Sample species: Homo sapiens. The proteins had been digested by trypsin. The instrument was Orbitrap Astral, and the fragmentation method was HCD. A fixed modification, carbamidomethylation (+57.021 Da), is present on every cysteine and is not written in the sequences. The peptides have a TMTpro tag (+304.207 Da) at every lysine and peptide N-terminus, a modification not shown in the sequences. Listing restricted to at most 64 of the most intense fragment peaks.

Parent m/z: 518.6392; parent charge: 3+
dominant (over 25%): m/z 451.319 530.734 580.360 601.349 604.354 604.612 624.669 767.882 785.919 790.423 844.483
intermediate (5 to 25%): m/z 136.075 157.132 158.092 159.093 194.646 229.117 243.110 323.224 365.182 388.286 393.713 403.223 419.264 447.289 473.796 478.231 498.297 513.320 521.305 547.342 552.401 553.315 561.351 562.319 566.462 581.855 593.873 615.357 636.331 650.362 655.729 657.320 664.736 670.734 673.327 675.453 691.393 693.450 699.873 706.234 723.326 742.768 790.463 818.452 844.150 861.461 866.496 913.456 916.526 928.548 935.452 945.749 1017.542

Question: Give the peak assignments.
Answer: 451.319 -> y_1+ +K, 580.360 -> y_2+ +E, 693.450 -> y_3+ +L, 562.319 -> b_2+ +EQ, 790.423 -> b_4+ +LD, 861.461 -> b_5+ +A

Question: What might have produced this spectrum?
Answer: EQLDALEK
Probability correct: 98%

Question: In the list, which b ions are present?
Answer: b2, b4 and b5.